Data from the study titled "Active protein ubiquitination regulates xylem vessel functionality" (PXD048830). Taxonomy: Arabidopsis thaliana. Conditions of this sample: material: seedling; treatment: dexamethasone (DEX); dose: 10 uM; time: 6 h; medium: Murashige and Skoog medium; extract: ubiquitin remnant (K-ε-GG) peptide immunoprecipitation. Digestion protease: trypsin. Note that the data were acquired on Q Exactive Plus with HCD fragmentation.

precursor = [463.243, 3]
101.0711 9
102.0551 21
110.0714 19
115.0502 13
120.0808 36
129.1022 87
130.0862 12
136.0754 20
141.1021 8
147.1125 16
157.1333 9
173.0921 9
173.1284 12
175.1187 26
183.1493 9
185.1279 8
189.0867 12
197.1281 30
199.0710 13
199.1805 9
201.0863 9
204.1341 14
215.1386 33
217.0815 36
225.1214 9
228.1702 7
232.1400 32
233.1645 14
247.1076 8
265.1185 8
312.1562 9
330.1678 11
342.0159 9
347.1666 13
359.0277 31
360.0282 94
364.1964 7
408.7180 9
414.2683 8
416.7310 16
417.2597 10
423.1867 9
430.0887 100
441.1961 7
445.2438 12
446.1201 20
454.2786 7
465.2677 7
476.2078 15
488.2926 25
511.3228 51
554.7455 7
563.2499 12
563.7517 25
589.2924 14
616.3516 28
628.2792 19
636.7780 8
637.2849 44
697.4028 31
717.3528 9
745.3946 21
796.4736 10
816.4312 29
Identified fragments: y1 175.12, y2 417.26, y3 488.29, y4 616.35, y5 745.39, y6 816.43, y6²⁺ 408.72, b3 330.17, y5-H2O²⁺ 364.20, b2-H2O 225.12, b3-H2O 312.16, b4-H2O 441.20, a1 102.06, a2 215.14, Q immonium 101.07
Plausible peptides:
  ELSEIAEQAK(gg)R | very high
Molecular formula: C57H98N18O22 | Theoretical neutral mass: 1386.7103 Da | Backbone bonds with an ion: 7 of 10 | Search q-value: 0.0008 | Observed mass: 1386.707 Da | Order not fixed by the main ion series: E1-S3, E4-I5